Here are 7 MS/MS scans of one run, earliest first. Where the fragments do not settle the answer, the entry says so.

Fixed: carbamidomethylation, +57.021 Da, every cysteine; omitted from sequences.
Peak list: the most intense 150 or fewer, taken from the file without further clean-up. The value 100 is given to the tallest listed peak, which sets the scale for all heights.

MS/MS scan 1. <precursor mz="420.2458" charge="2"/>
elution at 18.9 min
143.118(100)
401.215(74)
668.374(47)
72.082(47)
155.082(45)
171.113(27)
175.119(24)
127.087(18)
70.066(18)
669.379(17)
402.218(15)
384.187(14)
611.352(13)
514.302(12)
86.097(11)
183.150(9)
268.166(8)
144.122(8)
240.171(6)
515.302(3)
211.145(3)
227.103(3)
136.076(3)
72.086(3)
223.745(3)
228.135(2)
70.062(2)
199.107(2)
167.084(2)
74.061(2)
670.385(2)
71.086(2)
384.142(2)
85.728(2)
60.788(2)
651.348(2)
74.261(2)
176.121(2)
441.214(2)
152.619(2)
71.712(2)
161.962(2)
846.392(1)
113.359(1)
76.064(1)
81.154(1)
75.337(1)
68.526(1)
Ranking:
* AVGPLPER via the M+1 peak (prob. 99%)
Precursor neutral mass: 838.477 Da (M+1 peak)
What each peak is:
70.066 → P immonium
72.082 → V immonium
86.097 → L/I immonium
127.087 → internal-GP-CO
143.118 → a2
144.122 → a2 iso1
155.082 → internal-GP
171.113 → b2
175.119 → y1
176.121 → y1 iso1
183.150 → internal-PL-CO
199.107 → internal-PE-CO
211.145 → internal-PL
227.103 → internal-PE
228.135 → b3
268.166 → internal-GPL
384.187 → y3-NH3
401.215 → y3
402.218 → y3 iso1
514.302 → y4
515.302 → y4 iso1
611.352 → y5
651.348 → y6-NH3
668.374 → y6
669.379 → y6 iso1
670.385 → y6 iso2

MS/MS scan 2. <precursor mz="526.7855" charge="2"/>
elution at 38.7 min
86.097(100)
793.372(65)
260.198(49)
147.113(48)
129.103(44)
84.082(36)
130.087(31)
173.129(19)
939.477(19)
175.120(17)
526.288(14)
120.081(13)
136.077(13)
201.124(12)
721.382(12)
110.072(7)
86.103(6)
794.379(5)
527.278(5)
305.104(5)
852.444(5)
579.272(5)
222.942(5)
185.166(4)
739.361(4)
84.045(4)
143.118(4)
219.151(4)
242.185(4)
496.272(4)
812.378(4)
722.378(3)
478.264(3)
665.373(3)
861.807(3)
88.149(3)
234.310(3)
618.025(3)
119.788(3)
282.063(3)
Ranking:
* LSIQDVDLK with a sodium ion in place of a proton (+21.982 Da); the site is not settled (prob. 90%)
Precursor neutral mass: 1051.556 Da
What each peak is:
84.045 → Q-NH3 immonium
84.082 → K-NH3 immonium
86.097 → L/I immonium
129.103 → y1-H2O
130.087 → y1-NH3
147.113 → y1
173.129 → a2
201.124 → b2
242.185 → y2-H2O
260.198 → y2
478.264 → y4-H2O
496.272 → y4
739.361 → y6
793.372 → b7
794.379 → b7 iso1
852.444 → y7
939.477 → y8

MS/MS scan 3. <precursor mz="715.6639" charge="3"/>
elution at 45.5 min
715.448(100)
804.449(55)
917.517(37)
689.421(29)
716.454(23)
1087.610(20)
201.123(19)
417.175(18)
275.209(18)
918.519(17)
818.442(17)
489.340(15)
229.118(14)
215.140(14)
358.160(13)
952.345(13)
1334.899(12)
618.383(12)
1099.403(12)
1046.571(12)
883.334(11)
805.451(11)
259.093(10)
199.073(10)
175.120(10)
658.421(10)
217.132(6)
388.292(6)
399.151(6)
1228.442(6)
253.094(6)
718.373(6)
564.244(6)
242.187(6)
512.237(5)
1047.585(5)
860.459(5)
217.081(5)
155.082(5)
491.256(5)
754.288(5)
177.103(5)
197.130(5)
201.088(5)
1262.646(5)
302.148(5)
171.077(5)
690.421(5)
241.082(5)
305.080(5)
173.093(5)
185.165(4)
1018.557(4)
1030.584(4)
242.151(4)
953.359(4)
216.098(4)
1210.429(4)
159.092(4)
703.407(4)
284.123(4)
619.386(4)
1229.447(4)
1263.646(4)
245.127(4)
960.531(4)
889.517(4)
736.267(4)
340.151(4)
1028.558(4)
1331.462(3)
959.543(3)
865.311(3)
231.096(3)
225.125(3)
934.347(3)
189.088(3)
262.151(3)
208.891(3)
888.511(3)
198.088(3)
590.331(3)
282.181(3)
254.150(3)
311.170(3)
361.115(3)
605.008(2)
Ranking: not identified
Precursor neutral mass: 2143.970 Da

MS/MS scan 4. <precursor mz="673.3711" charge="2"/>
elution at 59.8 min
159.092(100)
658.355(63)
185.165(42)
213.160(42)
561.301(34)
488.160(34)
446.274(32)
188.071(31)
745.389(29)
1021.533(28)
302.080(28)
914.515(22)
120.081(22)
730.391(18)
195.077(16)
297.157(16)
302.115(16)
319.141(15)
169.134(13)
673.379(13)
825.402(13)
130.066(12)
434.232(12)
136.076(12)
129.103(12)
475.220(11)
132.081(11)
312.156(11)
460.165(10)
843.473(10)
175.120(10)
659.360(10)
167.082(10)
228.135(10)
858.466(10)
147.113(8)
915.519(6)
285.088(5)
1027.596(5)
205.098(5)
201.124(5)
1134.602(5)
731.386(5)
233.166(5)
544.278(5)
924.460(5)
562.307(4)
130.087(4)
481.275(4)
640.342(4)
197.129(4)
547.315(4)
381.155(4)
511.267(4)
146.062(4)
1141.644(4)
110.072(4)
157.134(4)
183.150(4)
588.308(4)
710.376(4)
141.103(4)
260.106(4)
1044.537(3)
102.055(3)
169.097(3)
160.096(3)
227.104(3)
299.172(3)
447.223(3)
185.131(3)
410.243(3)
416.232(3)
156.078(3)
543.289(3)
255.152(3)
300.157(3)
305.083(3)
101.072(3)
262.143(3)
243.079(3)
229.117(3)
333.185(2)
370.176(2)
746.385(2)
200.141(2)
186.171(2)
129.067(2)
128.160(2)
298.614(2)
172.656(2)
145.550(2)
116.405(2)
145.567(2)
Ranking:
* KGFTPAQLAINW (prob. 90%)
Precursor neutral mass: 1344.728 Da; Specificity: one end was not made by the enzyme
What each peak is:
101.072 → Q immonium
120.081 → F immonium
159.092 → W immonium
160.096 → W immonium iso1
169.097 → b2-NH3
205.098 → y1
297.157 → internal-PAQ
299.172 → internal-AIN
302.115 → y2-NH3
319.141 → y2
410.243 → internal-PAQL
416.232 → b4-H2O
481.275 → internal-PAQLA
730.391 → b7
843.473 → b8
914.515 → b9
915.519 → b9 iso1
1027.596 → b10
1141.644 → b11

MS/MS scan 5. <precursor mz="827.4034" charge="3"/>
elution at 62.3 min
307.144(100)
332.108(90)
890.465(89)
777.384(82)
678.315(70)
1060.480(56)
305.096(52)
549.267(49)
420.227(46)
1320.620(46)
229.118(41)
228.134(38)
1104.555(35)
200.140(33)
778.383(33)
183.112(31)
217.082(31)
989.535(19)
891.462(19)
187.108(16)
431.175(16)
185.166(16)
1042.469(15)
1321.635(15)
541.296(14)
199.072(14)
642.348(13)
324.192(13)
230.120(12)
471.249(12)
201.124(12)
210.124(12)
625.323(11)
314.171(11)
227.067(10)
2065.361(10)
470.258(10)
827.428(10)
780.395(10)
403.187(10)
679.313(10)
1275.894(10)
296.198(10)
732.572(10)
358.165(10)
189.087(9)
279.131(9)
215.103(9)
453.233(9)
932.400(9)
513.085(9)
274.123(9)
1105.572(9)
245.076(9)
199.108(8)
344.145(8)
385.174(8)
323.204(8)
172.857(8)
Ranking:
* QVIEATSSEDVSEDVLVEELCK via the M+1 peak (prob. 99%)
Precursor neutral mass: 2479.188 Da (M+1 peak)
What each peak is:
187.108 → internal-VS
189.087 → internal-TS
199.072 → internal-SE-H2O
200.140 → a2
201.124 → internal-VE-CO
210.124 → b2-H2O
215.103 → internal-DV
217.082 → internal-SE
227.067 → internal-ED-H2O
228.134 → b2
229.118 → internal-VE
230.120 → internal-VE iso1
245.076 → internal-ED
274.123 → internal-LC
307.144 → y2
314.171 → internal-IEA
323.204 → b3-H2O
324.192 → b3-NH3
332.108 → internal-SED
344.145 → internal-EDV
420.227 → y3
431.175 → internal-SEDV
453.233 → b4-NH3
470.258 → b4
541.296 → b5
549.267 → y4
625.323 → b6-NH3
642.348 → b6
678.315 → y5
679.313 → y5 iso1
777.384 → y6
778.383 → y6 iso1
890.465 → y7
891.462 → y7 iso1
989.535 → y8
1042.469 → b10-H2O
1060.480 → b10
1104.555 → y9
1320.620 → y11
1321.635 → y11 iso1

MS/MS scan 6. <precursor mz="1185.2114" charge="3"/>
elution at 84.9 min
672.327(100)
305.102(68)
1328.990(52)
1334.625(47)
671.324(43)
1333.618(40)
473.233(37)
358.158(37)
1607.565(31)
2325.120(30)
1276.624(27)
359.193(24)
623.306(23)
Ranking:
* IDELAELGCCCFCSILYIGNETFIAQNPDK via the M+3 peak (prob. 55%)
Precursor neutral mass: 3552.612 Da (M+3 peak)
What each peak is:
358.158 → b3
359.193 → y3
473.233 → y4
671.324 → b6
672.327 → y6
1276.624 → y11
1333.618 → y12
1334.625 → y12 iso1

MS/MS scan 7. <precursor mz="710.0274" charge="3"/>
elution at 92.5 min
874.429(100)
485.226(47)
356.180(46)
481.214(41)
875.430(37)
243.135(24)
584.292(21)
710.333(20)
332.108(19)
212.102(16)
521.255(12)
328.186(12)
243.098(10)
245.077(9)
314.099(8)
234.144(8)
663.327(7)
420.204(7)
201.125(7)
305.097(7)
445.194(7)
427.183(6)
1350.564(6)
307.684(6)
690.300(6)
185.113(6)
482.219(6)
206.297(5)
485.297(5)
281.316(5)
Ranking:
* (+27.99)-DVLEVLDESLIPNAATGESK (prob. 40%)
Precursor neutral mass: 2127.060 Da
What each peak is:
212.102 → internal-PN
234.144 → y2
243.098 → b2
243.135 → internal-LE
245.077 → internal-DE
314.099 → internal-DES-H2O
328.186 → a3
332.108 → internal-DES
356.180 → b3
420.204 → y4
445.194 → internal-LDES
485.226 → b4
521.255 → y5
584.292 → b5
663.327 → y7
874.429 → y9
875.430 → y9 iso1

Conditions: The sample material stems from Sordaria macrospora. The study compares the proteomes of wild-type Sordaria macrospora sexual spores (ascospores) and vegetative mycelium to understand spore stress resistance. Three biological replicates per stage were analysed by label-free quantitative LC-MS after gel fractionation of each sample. Mycelium (liquid SWG, 4 days) or ascospores (solid SWG, 9-12 days) ground in liquid nitrogen, lysed; 12% SDS-PAGE lanes cut into 6 slices, in-gel digestion, C18 STAGE tips; nanoLC C18 on Q Exactive HF, data-dependent top-10 HCD. Sample conditions: genotype: wild type; medium: SWG medium. The peptides come from proteins digested with trypsin. The peptide ions were fragmented by HCD; the mass spectrometer was Q Exactive HF.